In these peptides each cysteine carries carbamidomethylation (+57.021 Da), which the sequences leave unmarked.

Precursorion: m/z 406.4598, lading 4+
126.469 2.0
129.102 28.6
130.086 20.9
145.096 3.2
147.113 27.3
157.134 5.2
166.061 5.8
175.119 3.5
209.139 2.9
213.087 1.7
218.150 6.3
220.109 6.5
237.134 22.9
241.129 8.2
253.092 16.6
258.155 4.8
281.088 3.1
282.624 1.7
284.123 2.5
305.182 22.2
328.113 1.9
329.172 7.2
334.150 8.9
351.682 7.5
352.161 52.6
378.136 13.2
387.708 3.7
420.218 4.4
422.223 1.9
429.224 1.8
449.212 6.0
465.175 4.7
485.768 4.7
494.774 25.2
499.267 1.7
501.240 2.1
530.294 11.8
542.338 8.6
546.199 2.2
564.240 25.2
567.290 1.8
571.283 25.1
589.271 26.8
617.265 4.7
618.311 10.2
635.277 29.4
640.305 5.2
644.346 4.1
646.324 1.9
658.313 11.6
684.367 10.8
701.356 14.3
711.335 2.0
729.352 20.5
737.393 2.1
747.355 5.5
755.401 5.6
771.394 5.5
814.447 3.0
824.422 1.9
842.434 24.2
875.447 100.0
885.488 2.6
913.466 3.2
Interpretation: VHDPDALTRPTDSAK
How sure: very high
PTMs: none | Elemental formula: C68H111N21O25 | Cleavages seen: 10 of 14 | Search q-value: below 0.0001 | Protein match: UBX domain-containing protein (SMACR_01455, A0A8S8ZTB5) | Position in protein: 430-444 | Protein's organism: Sordaria macrospora | Observed mass: 1621.810 Da | Stretches of unproven order: V1-H2, L7-T8, P10-D12
Matched peaks: 147.113 [y1+], 218.150 [y2+], 305.182 [y3+], 618.311 [y6+], 387.708 [y7++], 494.774 [y9++], 530.294 [y10++], 237.134 [b2+], 352.161 [b3+], 449.212 [b4+], 564.240 [b5+], 282.624 [b5++], 635.277 [b6+], 129.102 [y1-H2O+], 130.086 [y1-NH3+], 429.224 [y8-H2O++], 485.768 [y9-H2O++], 334.150 [b3-H2O+], 617.265 [b6-H2O+], 209.139 [a2+], 213.087 [int. DP], 253.092 [int. HD], 258.155 [int. TR], 284.123 [int. PDA], 328.113 [int. DPD], 465.175 [int. HDPD]

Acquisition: The sample was obtained from Sordaria macrospora. The sample: strain: R19027 (wild type); genotype: wild type; genome: PRJNA391581; material: mycelium; time: 7 days; medium: BMM liquid medium; method: trypsin digestion, pH 8. The protease used was trypsin.